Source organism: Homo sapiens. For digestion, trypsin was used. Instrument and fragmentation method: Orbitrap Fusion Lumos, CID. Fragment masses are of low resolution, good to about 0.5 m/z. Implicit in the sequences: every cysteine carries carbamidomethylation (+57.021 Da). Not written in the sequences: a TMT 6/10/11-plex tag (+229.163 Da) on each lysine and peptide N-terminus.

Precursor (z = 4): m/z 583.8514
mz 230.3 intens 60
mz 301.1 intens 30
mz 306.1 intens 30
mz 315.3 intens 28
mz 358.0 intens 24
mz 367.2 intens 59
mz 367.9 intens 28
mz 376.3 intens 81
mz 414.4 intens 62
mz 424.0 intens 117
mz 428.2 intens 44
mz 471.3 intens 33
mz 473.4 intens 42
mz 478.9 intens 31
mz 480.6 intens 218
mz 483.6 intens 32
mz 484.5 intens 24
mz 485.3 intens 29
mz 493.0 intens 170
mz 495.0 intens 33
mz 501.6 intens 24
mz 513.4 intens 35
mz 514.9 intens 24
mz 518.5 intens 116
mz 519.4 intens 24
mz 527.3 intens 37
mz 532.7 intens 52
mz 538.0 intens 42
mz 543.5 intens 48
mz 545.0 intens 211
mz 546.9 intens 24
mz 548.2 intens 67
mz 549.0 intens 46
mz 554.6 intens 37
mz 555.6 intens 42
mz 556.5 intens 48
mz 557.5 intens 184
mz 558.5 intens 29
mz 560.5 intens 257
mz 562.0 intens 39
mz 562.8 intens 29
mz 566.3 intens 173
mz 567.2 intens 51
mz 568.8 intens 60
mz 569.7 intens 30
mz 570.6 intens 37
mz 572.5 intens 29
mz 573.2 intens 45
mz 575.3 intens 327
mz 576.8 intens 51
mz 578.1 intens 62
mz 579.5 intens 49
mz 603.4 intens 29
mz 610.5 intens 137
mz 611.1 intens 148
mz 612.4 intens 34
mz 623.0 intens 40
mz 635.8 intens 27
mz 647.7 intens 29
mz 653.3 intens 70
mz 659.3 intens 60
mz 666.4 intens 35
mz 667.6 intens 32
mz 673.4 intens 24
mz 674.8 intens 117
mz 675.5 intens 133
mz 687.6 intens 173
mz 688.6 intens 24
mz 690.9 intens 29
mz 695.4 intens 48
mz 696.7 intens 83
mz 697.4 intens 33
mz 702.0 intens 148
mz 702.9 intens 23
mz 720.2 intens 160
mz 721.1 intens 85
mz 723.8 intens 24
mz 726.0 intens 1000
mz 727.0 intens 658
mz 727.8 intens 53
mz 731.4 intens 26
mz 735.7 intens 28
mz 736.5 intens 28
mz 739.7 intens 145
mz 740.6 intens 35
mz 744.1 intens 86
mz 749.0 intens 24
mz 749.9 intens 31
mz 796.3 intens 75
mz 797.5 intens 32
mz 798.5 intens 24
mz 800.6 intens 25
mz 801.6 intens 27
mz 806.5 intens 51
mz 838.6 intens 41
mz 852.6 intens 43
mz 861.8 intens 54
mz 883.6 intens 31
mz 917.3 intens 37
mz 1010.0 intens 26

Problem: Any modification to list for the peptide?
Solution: No reportable modification.

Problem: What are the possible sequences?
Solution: NRELLEEMEILKK (99%)

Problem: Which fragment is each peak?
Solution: [(376.3, "y(1)"), (424.0, "y(3)^2"), (480.6, "y(4)^2"), (493.0, "b(6)^2"), (545.0, "y(5)^2"), (557.5, "b(7)^2"), (610.5, "y(6)^2"), (674.8, "y(7)^2"), (687.6, "b(9)^2"), (739.7, "y(8)^2"), (744.1, "b(10)^2")]

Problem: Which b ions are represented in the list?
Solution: b6, b7, b9 and b10.

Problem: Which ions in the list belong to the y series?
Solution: y1, y3, y4, y5, y6, y7 and y8.

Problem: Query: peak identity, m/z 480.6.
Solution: m/z 480.6 is labelled y(4)^2, which refers to the last 4 residues (ILKK), charge 2+.